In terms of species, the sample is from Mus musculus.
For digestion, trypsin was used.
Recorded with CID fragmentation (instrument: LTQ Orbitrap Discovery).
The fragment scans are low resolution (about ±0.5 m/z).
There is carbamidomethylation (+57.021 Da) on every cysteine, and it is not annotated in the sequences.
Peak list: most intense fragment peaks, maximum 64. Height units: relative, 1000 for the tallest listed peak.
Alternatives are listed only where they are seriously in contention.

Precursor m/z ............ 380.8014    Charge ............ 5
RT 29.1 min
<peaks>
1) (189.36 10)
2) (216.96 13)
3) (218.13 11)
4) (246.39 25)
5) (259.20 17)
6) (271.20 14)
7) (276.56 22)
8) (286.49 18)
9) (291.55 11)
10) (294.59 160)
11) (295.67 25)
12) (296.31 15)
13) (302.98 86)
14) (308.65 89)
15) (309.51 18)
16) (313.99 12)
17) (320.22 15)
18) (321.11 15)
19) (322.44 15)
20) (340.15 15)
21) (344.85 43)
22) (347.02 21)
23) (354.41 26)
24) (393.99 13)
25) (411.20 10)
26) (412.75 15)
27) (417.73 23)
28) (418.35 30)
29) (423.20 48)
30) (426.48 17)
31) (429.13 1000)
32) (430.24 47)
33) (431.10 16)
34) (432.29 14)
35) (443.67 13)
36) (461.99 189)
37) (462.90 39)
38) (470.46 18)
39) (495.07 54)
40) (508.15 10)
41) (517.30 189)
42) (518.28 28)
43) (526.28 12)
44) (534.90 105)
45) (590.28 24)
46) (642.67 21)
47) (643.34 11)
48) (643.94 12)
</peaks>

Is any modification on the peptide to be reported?
Yes. Modification entry: oxidation on M4.

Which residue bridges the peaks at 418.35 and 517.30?
A residue mass of 99.07, that of valine (V), matches the observed gap of 98.95.

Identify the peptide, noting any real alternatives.
KAAM(+15.99)VVSEEDHLKAEAR
Match confidence: 95%

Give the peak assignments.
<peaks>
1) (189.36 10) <unknown>
2) (216.96 13) <unknown>
3) (218.13 11) <unknown>
4) (246.39 25) <y(2)>
5) (259.20 17) <unknown>
6) (271.20 14) <unknown>
7) (276.56 22) <unknown>
8) (286.49 18) <unknown>
9) (291.55 11) <unknown>
10) (294.59 160) <unknown>
11) (295.67 25) <unknown>
12) (296.31 15) <unknown>
13) (302.98 86) <unknown>
14) (308.65 89) <b(6)++>
15) (309.51 18) <unknown>
16) (313.99 12) <unknown>
17) (320.22 15) <unknown>
18) (321.11 15) <unknown>
19) (322.44 15) <unknown>
20) (340.15 15) <unknown>
21) (344.85 43) <unknown>
22) (347.02 21) <unknown>
23) (354.41 26) <unknown>
24) (393.99 13) <unknown>
25) (411.20 10) <unknown>
26) (412.75 15) <unknown>
27) (417.73 23) <unknown>
28) (418.35 30) <b(4)>
29) (423.20 48) <unknown>
30) (426.48 17) <unknown>
31) (429.13 1000) <y(11)+++>
32) (430.24 47) <unknown>
33) (431.10 16) <unknown>
34) (432.29 14) <unknown>
35) (443.67 13) <unknown>
36) (461.99 189) <unknown>
37) (462.90 39) <unknown>
38) (470.46 18) <unknown>
39) (495.07 54) <unknown>
40) (508.15 10) <unknown>
41) (517.30 189) <b(5)>
42) (518.28 28) <b(5) iso1>
43) (526.28 12) <unknown>
44) (534.90 105) <y(9)++>
45) (590.28 24) <unknown>
46) (642.67 21) <unknown>
47) (643.34 11) <unknown>
48) (643.94 12) <unknown>
</peaks>

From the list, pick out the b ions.
b4, b5 and b6.

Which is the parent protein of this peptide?
Ryanodine receptor 2 (Ryr2, E9Q401), residues 3328 to 3344.

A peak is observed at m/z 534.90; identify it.
For m/z 534.90, the assignment is y(9)++: the last 9 residues (EDHLKAEAR), charge 2+.

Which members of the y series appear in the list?
y2, y9 and y11.